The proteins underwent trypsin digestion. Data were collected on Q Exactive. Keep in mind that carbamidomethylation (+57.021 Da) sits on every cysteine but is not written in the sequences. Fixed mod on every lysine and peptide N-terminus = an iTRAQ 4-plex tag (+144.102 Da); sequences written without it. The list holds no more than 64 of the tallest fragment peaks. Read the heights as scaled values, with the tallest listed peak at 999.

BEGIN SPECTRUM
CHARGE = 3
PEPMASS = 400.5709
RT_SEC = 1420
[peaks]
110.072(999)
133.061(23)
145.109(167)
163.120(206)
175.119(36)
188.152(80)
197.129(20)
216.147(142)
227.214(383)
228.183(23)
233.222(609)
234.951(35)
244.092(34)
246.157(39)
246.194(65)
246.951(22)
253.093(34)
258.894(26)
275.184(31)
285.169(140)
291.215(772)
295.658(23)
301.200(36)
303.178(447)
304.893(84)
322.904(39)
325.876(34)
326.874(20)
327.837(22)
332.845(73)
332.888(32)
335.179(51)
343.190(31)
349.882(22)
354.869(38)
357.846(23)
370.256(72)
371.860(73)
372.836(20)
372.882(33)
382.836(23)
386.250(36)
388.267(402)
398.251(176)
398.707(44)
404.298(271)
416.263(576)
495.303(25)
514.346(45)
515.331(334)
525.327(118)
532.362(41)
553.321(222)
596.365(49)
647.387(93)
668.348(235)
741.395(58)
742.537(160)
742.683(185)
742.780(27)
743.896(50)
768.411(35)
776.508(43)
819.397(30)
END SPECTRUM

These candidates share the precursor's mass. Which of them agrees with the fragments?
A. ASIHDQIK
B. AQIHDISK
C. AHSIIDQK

A; ASIHDQIK. For the b and y ions, the match counts are 10 for A, 2 for B and 4 for C.

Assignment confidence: near certain
Marked peaks:
y1: 291.215
y2: 404.298
y3: 532.362
y4: 647.387
b1: 216.147
b2: 303.178
b3: 416.263
b4: 553.321
b5: 668.348
b6++: 398.707
y3-H2O: 514.346
y3-NH3: 515.331
b2-H2O: 285.169
b3-H2O: 398.251
a1: 188.152
a2: 275.184
a3: 388.267
a4: 525.327
int DQ: 244.092
int HD: 253.093
immonium H: 110.072
whole tag: 145.109